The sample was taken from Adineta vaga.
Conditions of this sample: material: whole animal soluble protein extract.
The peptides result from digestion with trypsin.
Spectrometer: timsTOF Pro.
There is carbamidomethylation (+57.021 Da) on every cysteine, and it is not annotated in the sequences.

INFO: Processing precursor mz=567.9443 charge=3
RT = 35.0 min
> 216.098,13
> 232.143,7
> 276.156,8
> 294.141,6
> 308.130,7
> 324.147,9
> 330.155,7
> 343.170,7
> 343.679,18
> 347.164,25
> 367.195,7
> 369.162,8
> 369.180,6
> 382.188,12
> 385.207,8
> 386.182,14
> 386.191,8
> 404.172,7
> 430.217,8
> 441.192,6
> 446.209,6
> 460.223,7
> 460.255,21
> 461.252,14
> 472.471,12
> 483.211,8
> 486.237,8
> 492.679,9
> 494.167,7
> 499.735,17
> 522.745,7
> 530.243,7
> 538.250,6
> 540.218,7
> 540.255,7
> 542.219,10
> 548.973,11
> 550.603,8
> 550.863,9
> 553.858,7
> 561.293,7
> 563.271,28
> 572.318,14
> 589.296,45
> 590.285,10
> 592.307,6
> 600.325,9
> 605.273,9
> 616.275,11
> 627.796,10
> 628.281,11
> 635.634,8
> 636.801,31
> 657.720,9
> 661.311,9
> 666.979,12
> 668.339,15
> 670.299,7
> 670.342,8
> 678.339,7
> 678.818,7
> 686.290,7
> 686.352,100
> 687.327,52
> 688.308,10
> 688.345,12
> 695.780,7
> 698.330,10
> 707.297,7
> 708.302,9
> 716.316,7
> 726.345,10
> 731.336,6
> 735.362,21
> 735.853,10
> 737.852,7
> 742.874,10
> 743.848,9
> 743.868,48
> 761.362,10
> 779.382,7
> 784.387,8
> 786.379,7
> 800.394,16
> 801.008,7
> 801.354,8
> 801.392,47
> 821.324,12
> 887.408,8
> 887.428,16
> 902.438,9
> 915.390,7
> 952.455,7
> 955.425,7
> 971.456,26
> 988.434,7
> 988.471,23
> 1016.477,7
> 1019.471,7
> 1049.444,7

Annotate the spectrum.
y2 = 232.14; y3 = 347.16; y4 = 460.26; y5 = 589.30; y6 = 686.35; y6^2+ = 343.68; y7 = 800.39; y8 = 887.43; y9 = 988.47; y10^2+ = 563.27; y11^2+ = 636.80; y12^2+ = 687.33; y13^2+ = 743.87; b2 = 216.10; b8 = 902.44; b9 = 1016.48; b12^2+ = 678.34; b13^2+ = 735.85; y6-H2O = 668.34; y9-NH3 = 971.46; y11-H2O^2+ = 627.80; y11-NH3^2+ = 628.28; y12-NH3^2+ = 678.82; y13-NH3^2+ = 735.36; b9-H2O^2+ = 499.74; int TFH = 386.18

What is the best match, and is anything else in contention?
1) TNITFHTSNPEIDGR (99%)

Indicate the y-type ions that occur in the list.
y2, y3, y4, y5, y6, y7, y8, y9, y10, y11, y12 and y13.

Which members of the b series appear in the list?
b2, b8, b9, b12 and b13.

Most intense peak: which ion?
The annotation at m/z 686.352 is y6, which stands for the last 6 residues (PEIDGR), charge 1+.